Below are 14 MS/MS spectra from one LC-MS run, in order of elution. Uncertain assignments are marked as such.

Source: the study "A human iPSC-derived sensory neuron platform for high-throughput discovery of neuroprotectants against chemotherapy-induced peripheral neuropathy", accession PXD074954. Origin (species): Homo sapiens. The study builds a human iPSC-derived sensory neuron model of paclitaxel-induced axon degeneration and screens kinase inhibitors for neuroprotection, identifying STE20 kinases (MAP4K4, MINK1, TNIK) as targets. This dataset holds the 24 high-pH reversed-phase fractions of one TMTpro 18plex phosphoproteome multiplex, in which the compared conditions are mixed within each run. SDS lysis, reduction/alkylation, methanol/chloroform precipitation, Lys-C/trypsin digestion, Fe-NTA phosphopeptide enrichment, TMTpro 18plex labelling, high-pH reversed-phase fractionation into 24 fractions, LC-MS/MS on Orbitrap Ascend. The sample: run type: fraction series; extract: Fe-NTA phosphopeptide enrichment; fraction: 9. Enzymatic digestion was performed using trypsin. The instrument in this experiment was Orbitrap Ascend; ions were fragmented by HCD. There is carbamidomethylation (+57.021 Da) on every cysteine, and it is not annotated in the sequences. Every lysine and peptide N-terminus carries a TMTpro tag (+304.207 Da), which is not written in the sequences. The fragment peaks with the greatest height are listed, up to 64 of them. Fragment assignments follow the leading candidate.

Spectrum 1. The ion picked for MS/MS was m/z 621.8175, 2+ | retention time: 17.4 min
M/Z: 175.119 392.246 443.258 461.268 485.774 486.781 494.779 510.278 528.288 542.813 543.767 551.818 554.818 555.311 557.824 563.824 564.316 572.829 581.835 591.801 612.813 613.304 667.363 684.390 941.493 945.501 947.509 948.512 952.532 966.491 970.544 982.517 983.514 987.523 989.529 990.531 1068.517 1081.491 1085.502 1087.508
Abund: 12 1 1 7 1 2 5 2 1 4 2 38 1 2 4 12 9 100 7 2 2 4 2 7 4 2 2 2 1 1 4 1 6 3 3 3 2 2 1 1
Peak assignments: y1 at 175.12 | b1 at 392.25 | b2-H3PO4 at 461.27 | b7-H3PO4 2+ at 485.77 | PQAGR internal at 510.28 | prec-H3PO4 2+ at 572.83 | prec-H2O 2+ at 612.81 | prec-NH3 2+ at 613.30 | y6-NH3 at 667.36 | y6 at 684.39 | b7-H3PO4 at 970.54 | b7 at 1068.52
Best hit: SS(ph)PQAGRR
ID confidence: 0.90
Calculated monoisotopic mass: 1241.6202 Da; Intensity explained: 54%; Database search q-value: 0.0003; Species: Homo sapiens

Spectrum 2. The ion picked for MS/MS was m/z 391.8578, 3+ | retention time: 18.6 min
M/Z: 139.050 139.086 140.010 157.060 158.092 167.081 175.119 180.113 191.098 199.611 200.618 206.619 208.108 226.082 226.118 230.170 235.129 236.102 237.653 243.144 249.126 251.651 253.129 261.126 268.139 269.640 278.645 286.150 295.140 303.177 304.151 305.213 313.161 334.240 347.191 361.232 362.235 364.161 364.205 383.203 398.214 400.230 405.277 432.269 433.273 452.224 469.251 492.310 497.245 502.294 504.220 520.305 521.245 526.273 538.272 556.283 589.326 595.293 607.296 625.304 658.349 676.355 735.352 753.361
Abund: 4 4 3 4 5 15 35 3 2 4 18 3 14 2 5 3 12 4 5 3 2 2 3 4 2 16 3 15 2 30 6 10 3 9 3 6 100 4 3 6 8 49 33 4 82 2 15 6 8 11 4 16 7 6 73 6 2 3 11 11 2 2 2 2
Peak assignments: y1-NH3 at 158.09 | y1 at 175.12 | y3 2+ at 200.62 | PQ internal at 226.12 | y4-H3PO4 2+ at 235.13 | y5-H3PO4 2+ at 278.65 | y2-NH3 at 286.15 | y2 at 303.18 | tag ion at 305.21 | a1 at 334.24 | b1 at 362.24 | y3-NH3 at 383.20 | y3 at 400.23 | a2 at 405.28 | b2 at 433.27 | y4-H3PO4 at 469.25 | a3 at 492.31 | b3-H2O at 502.29 | b3 at 520.31 | y5-H3PO4 at 556.28 | b4-H2O at 589.33 | b5-H3PO4 at 676.36
Best hit: GASSS(ph)PQR
ID confidence: 0.98
Calculated monoisotopic mass: 1172.5512 Da; Intensity explained: 63%; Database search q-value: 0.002; Species: Homo sapiens

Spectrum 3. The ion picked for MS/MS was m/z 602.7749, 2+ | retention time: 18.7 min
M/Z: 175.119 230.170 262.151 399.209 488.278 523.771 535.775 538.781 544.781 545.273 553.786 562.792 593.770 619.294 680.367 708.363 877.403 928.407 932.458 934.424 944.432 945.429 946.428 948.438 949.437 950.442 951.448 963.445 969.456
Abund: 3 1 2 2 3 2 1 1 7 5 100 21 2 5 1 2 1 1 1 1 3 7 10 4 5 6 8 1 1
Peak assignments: y1 at 175.12 | y2 at 262.15 | y3 at 399.21 | b3-H3PO4 at 488.28 | prec-H3PO4 2+ at 553.79 | prec-H2O 2+ at 593.77 | y5 at 619.29 | b5-H3PO4 at 708.36 | b7-H3PO4 at 932.46
Best hit: GGS(ph)GYHSR
ID confidence: 0.99
Calculated monoisotopic mass: 1203.5358 Da; Intensity explained: 58%; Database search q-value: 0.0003; Species: Homo sapiens

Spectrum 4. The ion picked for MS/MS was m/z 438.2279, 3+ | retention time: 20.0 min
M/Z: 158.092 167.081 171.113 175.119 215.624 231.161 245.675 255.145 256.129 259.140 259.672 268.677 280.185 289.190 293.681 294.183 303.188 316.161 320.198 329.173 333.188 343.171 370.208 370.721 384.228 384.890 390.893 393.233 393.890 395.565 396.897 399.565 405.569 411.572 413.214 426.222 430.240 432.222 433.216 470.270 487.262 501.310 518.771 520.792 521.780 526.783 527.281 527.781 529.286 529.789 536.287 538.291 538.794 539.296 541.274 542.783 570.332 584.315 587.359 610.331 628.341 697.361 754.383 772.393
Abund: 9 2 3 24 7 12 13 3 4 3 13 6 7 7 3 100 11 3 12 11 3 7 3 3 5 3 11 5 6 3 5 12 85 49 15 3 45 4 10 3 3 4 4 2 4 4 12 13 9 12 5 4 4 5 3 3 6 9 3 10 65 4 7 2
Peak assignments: y1-NH3 at 158.09 | y1 at 175.12 | y4 2+ at 215.62 | b1 2+ at 231.16 | TPG internal at 256.13 | y2-NH3 at 259.14 | b2 2+ at 259.67 | b3-H3PO4 2+ at 294.18 | y3-NH3 at 316.16 | y3 at 333.19 | b3 2+ at 343.17 | b5-H3PO4 2+ at 393.23 | prec-H3PO4 3+ at 405.57 | y4-NH3 at 413.21 | y4 at 430.24 | prec-H2O 3+ at 432.22 | b5-H2O 2+ at 433.22 | b7-H3PO4 2+ at 470.27 | b2-NH3 at 501.31 | b8-H3PO4 2+ at 520.79 | b3-H3PO4 at 587.36 | y6-H2O at 610.33 | y6 at 628.34 | y7-H3PO4 at 697.36 | y8-H3PO4 at 754.38
Best hit: RGS(ph)PTPGTR
ID confidence: 0.99
Calculated monoisotopic mass: 1311.6621 Da; Intensity explained: 61%; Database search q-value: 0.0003; Species: Homo sapiens

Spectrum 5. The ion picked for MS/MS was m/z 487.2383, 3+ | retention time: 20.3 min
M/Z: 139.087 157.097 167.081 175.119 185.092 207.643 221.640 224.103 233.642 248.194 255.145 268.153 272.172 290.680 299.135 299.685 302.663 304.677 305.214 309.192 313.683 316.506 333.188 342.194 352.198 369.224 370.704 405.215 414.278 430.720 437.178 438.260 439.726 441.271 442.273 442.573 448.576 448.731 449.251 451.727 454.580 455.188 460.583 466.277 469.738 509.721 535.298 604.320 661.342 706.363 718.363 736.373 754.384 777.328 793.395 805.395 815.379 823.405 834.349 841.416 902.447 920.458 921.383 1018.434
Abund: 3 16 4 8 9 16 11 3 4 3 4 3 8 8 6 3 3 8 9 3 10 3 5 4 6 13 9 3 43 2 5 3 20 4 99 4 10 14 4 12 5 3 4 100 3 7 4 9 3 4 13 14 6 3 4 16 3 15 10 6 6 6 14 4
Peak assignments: PS-CO internal at 157.10 | PS-H2O internal at 167.08 | y1 at 175.12 | PS internal at 185.09 | b1 2+ at 221.64 | y4 2+ at 233.64 | y2-NH3 at 255.15 | y5-H3PO4 2+ at 268.15 | y2 at 272.17 | PSGG internal at 299.14 | b3-H2O 2+ at 304.68 | tag ion at 305.21 | b3 2+ at 313.68 | b4-H2O 2+ at 333.19 | b4 2+ at 342.19 | y3-NH3 at 352.20 | y3 at 369.22 | b5 2+ at 370.70 | b6-H2O 2+ at 405.22 | a1 at 414.28 | b1 at 442.27 | b7-H3PO4 2+ at 448.73 | y4-NH3 at 449.25 | prec-H3PO4 3+ at 454.58 | y4 at 466.28 | y10 2+ at 509.72 | y5-H3PO4 at 535.30 | y8-H3PO4 at 736.37 | y7 at 777.33 | y9-H3PO4 at 823.41 | y8 at 834.35 | y10-H3PO4 at 920.46 | y9 at 921.38 | y10 at 1018.43
Best hit: HPSGGSS(ph)PPPR
ID confidence: 0.85
Alternatives: HPSGGS(ph)SPPPR, 0.10
Too few site-determining ions to place the modification firmly.
Calculated monoisotopic mass: 1458.6941 Da; Intensity explained: 72%; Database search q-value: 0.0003; Species: Homo sapiens

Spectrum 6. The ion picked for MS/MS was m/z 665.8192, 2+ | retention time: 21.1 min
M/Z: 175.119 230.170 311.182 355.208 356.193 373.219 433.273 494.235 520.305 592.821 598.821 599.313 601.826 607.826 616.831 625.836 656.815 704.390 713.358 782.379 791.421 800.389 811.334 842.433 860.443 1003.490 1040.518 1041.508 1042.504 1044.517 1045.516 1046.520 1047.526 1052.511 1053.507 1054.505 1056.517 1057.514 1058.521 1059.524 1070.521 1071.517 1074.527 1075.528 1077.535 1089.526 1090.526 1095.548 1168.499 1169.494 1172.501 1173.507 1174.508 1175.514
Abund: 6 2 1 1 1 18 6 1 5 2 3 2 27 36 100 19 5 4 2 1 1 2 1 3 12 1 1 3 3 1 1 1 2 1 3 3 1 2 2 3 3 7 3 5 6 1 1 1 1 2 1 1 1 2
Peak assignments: y1 at 175.12 | y3-H2O at 355.21 | y3-NH3 at 356.19 | y3 at 373.22 | b1 at 433.27 | b2 at 520.31 | prec-H3PO4 2+ at 616.83 | prec-H2O 2+ at 656.82 | b4 at 704.39 | y7-H3PO4 at 713.36 | b5 at 791.42 | y8-H3PO4 at 800.39 | y7 at 811.33 | b6-H3PO4 at 860.44
Best hit: QSPSSS(ph)PTR
ID confidence: 0.98
Calculated monoisotopic mass: 1329.6250 Da; Intensity explained: 51%; Species: Homo sapiens

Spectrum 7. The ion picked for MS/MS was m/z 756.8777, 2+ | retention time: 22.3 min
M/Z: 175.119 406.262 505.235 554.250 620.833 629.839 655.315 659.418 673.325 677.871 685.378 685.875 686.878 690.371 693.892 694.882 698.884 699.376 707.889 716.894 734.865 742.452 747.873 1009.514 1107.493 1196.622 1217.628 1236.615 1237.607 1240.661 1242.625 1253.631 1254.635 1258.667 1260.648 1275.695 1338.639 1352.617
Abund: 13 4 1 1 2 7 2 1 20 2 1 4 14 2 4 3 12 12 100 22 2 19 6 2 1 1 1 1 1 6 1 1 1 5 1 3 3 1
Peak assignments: y1 at 175.12 | b1 at 406.26 | y4 at 505.24 | y9 2+ at 554.25 | b9-H3PO4 2+ at 620.83 | y6-H2O at 655.32 | b3 at 659.42 | y6 at 673.33 | prec-H3PO4 2+ at 707.89 | b4-H3PO4 at 742.45 | prec-H2O 2+ at 747.87 | y9-H3PO4 at 1009.51 | y9 at 1107.49 | b9-H3PO4 at 1240.66 | b9 at 1338.64
Best hit: TPRT(ph)PASQDR
ID confidence: 0.99
Calculated monoisotopic mass: 1511.7418 Da; Intensity explained: 64%; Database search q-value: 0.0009; Species: Homo sapiens

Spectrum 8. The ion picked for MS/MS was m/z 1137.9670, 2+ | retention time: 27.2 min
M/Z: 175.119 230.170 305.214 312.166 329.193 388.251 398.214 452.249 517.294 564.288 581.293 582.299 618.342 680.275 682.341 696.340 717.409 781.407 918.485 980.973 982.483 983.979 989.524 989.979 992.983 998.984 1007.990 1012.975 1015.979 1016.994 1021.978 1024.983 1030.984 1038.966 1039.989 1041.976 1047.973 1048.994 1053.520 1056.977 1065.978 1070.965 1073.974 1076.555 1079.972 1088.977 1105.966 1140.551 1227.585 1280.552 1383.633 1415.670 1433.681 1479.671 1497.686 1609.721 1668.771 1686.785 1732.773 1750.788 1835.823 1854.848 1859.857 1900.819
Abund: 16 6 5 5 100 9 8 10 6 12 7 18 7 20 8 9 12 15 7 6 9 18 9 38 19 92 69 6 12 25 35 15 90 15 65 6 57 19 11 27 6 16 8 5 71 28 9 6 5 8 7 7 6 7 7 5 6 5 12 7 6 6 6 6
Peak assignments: y1 at 175.12 | tag ion at 305.21 | y3-NH3 at 312.17 | y3 at 329.19 | y4-H3PO4 at 398.21 | b1 at 452.25 | b2-CH4SO at 517.29 | b2 at 581.29 | y6-H3PO4 at 582.30 | b3-CH4SO at 618.34 | y6 at 680.28 | b3 at 682.34 | y7-H3PO4 at 696.34 | b4-CH4SO at 717.41 | b4 at 781.41 | b6-CH4SO at 918.49 | b6 at 982.48 | b7-CH4SO at 989.52 | b7 at 1053.52 | b8-CH4SO at 1076.56 | prec-H3PO4 2+ at 1088.98 | prec-CH4SO 2+ at 1105.97 | b8 at 1140.55 | b9 at 1227.59 | b11-H3PO4 at 1383.63 | b12-H3PO4 at 1497.69
Best hit: M(ox)ETVSNASSSS(ph)NPSS(ph)PGR
ID confidence: 0.65
Alternatives: M(ox)ETVSNASSS(ph)SNPSS(ph)PGR, 0.25; M(ox)ETVSNASS(ph)SSNPSS(ph)PGR, 0.05
Too few site-determining ions to place the modification firmly.
Species: Homo sapiens

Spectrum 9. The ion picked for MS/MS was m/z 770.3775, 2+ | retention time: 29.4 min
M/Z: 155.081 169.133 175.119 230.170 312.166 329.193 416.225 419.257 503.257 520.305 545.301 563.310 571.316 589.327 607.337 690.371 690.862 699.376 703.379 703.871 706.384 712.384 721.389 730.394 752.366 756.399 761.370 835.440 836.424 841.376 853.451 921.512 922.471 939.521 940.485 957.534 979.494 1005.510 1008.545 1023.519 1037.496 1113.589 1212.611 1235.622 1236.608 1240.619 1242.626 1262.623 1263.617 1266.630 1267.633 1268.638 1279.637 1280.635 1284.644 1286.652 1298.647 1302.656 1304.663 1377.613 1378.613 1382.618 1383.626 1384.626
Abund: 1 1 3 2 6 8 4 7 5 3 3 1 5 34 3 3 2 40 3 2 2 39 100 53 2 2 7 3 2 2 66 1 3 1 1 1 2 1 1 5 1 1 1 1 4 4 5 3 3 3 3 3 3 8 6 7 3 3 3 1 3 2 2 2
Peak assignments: PG internal at 155.08 | y1 at 175.12 | y3-NH3 at 312.17 | y3 at 329.19 | y4 at 416.23 | b1 at 419.26 | y5 at 503.26 | b2 at 520.31 | b3-H3PO4 at 589.33 | y7 at 699.38 | prec-H3PO4 2+ at 721.39 | y8 at 756.40 | prec-H2O 2+ at 761.37 | y9-H2O at 835.44 | y9-NH3 at 836.42 | b5 at 841.38 | y9 at 853.45 | y10-H3PO4 at 922.47 | b7-H3PO4 at 939.52 | y11-H3PO4 at 1023.52 | b7 at 1037.50 | b9-H3PO4 at 1113.59
Best hit: NTS(ph)PGPVSSPGR
ID confidence: 0.98
Calculated monoisotopic mass: 1538.7415 Da; Intensity explained: 60%; Species: Homo sapiens

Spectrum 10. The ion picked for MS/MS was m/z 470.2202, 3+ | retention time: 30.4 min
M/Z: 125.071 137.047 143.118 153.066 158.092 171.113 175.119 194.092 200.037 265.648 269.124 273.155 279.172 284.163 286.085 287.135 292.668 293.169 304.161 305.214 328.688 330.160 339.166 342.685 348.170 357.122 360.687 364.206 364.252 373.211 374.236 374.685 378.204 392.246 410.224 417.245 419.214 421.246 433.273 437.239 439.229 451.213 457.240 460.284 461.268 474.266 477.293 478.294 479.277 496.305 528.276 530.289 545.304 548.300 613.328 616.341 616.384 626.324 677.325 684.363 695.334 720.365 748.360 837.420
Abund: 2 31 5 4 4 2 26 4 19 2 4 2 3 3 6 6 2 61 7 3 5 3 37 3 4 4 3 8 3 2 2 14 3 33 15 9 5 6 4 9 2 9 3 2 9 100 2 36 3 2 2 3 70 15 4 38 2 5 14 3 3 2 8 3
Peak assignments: GL-CO internal at 143.12 | y1-NH3 at 158.09 | GL internal at 171.11 | y1 at 175.12 | y5 2+ at 273.16 | y2-NH3 at 287.14 | y2 at 304.16 | tag ion at 305.21 | a1 at 364.25 | b1 at 392.25 | y3 at 417.25 | y4-NH3 at 457.24 | b2-H2O at 461.27 | y4 at 474.27 | b2 at 479.28 | y5-NH3 at 528.28 | y5 at 545.30 | b3-H3PO4 at 548.30 | y6 at 616.34 | b4-H3PO4 at 695.33
Best hit: SSS(ph)M(ox)AAGLER
ID confidence: 0.90
Alternatives: SS(ph)SM(ox)AAGLER, 0.10
Too few site-determining ions to place the modification firmly.
Calculated monoisotopic mass: 1407.6390 Da; Intensity explained: 48%; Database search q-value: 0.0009; Species: Homo sapiens

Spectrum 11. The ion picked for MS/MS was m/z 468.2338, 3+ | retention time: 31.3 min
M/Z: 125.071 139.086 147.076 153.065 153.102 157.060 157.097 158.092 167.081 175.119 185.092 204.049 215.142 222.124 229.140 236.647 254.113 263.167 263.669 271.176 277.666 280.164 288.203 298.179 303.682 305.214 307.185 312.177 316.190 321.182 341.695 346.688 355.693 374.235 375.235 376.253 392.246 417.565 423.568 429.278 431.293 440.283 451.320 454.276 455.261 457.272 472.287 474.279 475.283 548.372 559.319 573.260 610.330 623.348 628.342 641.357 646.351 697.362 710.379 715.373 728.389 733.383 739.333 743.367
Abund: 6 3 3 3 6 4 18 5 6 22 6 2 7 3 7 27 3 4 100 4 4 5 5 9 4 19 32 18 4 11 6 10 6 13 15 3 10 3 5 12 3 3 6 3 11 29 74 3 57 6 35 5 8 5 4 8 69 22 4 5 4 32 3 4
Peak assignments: PS-CO internal at 157.10 | y1-NH3 at 158.09 | PS-H2O internal at 167.08 | y1 at 175.12 | PS internal at 185.09 | y4 2+ at 236.65 | y2-NH3 at 271.18 | y5 2+ at 280.16 | y2 at 288.20 | tag ion at 305.21 | y3 at 375.24 | b1 at 392.25 | y4-H2O at 454.28 | y4-NH3 at 455.26 | y4 at 472.29 | b2-H3PO4 at 475.28 | y5 at 559.32 | b2 at 573.26 | y6-H2O at 628.34 | y6 at 646.35 | y7-H2O at 715.37 | y7 at 733.38 | b4-H2O at 739.33
Best hit: ST(ph)PSSSPSLR
ID confidence: 0.90
Alternatives: S(ph)TPSSSPSLR, 0.05
Too few site-determining ions to place the modification firmly.
Calculated monoisotopic mass: 1401.6826 Da; Intensity explained: 53%; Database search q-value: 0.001; Species: Homo sapiens

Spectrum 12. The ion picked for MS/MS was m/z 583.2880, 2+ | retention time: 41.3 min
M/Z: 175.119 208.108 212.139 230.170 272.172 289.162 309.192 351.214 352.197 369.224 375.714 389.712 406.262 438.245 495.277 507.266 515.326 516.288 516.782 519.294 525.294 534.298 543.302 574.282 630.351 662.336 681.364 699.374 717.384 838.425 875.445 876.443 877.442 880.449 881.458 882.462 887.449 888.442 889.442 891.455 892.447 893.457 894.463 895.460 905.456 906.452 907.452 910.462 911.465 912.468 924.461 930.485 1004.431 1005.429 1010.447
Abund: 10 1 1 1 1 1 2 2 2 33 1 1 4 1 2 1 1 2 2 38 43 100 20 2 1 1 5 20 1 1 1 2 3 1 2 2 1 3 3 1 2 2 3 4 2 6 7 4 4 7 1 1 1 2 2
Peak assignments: y1 at 175.12 | y2 at 272.17 | y3-H2O at 351.21 | y3-NH3 at 352.20 | y3 at 369.22 | b1 at 406.26 | y4-H3PO4 at 438.25 | a2 at 515.33 | prec-H3PO4 2+ at 534.30 | prec-H2O 2+ at 574.28 | b3 at 630.35 | y6-H3PO4 at 662.34 | b4-H3PO4 at 699.37
Best hit: THSS(ph)PPR
ID confidence: 0.85
Calculated monoisotopic mass: 1164.5613 Da; Intensity explained: 48%; Species: Homo sapiens

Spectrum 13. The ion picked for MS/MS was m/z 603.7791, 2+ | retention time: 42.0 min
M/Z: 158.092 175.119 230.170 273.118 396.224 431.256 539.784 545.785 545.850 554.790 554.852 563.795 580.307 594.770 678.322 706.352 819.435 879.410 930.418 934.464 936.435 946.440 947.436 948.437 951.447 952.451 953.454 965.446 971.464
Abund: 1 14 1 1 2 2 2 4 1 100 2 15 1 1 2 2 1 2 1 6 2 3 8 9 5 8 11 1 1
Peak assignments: y1-NH3 at 158.09 | y1 at 175.12 | y2-NH3 at 273.12 | b2-H3PO4 at 431.26 | prec-H3PO4 2+ at 554.79 | prec-H2O 2+ at 594.77 | y6 at 678.32 | b5-H3PO4 at 706.35 | b6-H3PO4 at 819.44 | b7-H3PO4 at 934.46
Best hit: GS(ph)MGSLDR
ID confidence: 0.65
Alternatives: GSMGS(ph)LDR, 0.35
Too few site-determining ions to place the modification firmly.
Species: Homo sapiens

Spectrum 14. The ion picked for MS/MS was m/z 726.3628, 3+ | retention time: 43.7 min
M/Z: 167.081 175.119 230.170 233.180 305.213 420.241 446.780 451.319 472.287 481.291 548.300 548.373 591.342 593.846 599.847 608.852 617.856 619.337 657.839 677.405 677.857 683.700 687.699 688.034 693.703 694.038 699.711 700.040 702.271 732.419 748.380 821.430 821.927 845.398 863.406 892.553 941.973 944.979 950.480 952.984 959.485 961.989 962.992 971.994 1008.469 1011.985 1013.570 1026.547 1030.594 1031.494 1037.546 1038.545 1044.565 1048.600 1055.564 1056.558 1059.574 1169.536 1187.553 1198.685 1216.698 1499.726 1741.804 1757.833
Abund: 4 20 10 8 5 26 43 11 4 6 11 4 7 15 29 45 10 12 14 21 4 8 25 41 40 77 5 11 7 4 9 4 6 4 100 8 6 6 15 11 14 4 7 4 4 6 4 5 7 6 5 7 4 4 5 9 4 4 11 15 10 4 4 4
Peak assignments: y1 at 175.12 | tag ion at 305.21 | b1 at 420.24 | y5 2+ at 446.78 | y6-H3PO4 2+ at 481.29 | b2 at 548.30 | a3 at 591.34 | y9-H3PO4 2+ at 608.85 | b3 at 619.34 | y9 2+ at 657.84 | prec-H3PO4 3+ at 693.70 | prec-H3PO4 3+ 13C at 694.04 | b4 at 748.38 | b5-H2O at 845.40 | b5 at 863.41 | y5 at 892.55 | b7 at 1031.49 | y7-H3PO4 at 1048.60 | b9-H3PO4 at 1187.55 | y9-H3PO4 at 1216.70 | y13 at 1757.83
Best hit: DQAEDPASS(ph)PTSKR
ID confidence: 0.98
Calculated monoisotopic mass: 2176.0658 Da; Intensity explained: 55%; Species: Homo sapiens